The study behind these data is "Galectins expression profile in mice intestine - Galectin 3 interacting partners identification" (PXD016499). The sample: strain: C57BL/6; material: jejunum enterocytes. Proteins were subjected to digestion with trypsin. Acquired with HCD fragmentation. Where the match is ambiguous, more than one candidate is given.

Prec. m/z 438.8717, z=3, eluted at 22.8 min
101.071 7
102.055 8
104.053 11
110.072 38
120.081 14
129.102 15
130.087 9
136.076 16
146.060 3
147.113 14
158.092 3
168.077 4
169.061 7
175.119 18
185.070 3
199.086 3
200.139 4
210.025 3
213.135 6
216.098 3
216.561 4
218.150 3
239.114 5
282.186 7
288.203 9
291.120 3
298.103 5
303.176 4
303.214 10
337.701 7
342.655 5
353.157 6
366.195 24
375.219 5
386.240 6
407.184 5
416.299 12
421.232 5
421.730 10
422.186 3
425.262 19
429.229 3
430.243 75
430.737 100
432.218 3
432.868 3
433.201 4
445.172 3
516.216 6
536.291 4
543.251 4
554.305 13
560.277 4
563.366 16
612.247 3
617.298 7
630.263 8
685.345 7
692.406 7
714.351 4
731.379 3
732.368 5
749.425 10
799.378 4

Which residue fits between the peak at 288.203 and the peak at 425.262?
Gap: 137.059 | Match: histidine (H) | Residue mass: 137.059

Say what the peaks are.
y1 +R (175.119), y2 +I (288.203), y3 +H (425.262), y3 2+ (213.135), y4 +E (554.305), y5 +M (685.345), b2 +HT (239.114), b3 +N (353.157), b4 +Y (516.216), b5 +N (630.263), y1-NH3 (158.092), y4-H2O (536.291), b3-H2O 2+ (168.077), b5-H2O (612.247), parent-H2O 3+ (432.868), parent-NH3 3+ (433.201), immonium E (102.055), immonium M (104.053), immonium H (110.072), immonium Y (136.076)

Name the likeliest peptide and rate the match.
HTNYNMEHIR
Confidence: confident, 99%

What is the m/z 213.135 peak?
m/z 213.135 corresponds to y3 2+, i.e. the last 3 residues (HIR), charge 2+.

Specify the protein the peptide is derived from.
Alpha-actinin-1 (Actn1, Q7TPR4), residues 705 to 714.

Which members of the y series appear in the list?
y1, y2, y3, y4 and y5.

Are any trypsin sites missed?
No, none.